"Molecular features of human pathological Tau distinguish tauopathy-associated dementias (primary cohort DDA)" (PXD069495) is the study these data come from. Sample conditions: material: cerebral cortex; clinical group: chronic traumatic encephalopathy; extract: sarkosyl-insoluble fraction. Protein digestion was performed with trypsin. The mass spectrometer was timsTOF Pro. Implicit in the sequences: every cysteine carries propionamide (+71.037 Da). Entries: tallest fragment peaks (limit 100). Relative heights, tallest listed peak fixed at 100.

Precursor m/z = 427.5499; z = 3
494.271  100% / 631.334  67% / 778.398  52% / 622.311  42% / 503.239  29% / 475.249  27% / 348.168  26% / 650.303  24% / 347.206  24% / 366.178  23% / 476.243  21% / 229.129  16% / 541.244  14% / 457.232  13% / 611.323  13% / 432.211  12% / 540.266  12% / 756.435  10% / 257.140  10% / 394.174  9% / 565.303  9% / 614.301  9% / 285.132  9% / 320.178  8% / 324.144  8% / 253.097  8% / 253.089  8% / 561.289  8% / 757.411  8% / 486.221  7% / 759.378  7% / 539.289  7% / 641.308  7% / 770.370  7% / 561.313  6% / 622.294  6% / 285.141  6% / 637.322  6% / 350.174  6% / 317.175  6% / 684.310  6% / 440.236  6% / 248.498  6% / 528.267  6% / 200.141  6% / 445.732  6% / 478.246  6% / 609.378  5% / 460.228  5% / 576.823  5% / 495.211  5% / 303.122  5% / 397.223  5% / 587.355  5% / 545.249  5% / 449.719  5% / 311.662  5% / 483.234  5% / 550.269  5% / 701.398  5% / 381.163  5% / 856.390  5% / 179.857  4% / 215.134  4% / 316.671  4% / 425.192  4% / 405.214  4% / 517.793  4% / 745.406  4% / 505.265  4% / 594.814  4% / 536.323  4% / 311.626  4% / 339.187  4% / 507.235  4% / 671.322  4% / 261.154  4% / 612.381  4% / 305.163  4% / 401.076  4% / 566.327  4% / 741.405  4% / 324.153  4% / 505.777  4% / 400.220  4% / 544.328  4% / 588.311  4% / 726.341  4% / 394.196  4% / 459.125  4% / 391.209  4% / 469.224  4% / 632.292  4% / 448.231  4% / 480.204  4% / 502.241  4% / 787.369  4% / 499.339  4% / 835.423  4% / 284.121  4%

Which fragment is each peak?
y3 at 347.21, y4 at 494.27, y5 at 631.33, y6 at 778.40, b2 at 253.10, b3 at 366.18, b4 at 503.24, b5 at 650.30, b6 at 787.37, y2-NH3 at 229.13, y5-NH3 at 614.30, y7-NH3++ at 449.72, y8-H2O++ at 505.78, b3-H2O at 348.17, b5-H2O at 632.29, a5 at 622.31

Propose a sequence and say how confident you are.
1. HDLHFHFTAR (0.99)